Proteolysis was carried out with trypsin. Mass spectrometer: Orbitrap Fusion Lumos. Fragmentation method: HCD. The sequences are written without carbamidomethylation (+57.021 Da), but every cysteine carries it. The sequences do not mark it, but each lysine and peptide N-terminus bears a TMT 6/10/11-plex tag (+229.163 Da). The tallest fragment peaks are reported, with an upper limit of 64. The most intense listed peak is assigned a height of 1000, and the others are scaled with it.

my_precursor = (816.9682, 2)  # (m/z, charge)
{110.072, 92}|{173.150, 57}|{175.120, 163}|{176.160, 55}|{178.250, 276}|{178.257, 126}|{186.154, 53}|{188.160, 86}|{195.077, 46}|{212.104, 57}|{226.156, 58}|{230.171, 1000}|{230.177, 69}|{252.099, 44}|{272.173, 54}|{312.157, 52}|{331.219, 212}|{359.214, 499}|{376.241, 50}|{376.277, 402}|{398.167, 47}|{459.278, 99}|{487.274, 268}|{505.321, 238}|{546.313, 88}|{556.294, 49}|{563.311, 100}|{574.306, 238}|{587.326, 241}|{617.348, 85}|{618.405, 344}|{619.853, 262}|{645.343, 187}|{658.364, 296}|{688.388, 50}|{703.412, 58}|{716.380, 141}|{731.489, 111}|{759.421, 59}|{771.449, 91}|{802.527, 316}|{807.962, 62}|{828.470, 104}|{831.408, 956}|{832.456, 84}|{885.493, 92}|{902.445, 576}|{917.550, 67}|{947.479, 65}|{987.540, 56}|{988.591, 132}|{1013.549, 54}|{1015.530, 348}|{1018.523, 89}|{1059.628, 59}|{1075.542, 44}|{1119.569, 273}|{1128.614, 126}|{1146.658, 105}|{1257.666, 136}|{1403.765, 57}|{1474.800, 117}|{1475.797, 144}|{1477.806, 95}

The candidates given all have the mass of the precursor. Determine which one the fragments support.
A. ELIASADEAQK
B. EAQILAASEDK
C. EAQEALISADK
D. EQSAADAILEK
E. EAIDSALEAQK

D
Matched b and y ions stand at 3 for A, 3 for B, 3 for C, 20 for D and 4 for E.

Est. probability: 99%
Fragment ions:
230.171	intact tag
331.219	a1
359.214	b1
376.277	y1
459.278	y6(2+)
487.274	b2
505.321	y2
546.313	a3
556.294	b3-H2O
574.306	b3
617.348	a4
618.405	y3
645.343	b4
688.388	a5
716.380	b5
731.489	y4
802.527	y5
807.962	p-H2O(2+)
831.408	b6
902.445	b7
917.550	y6
987.540	a8
988.591	y7
1015.530	b8
1059.628	y8
1128.614	b9
1146.658	y9
1257.666	b10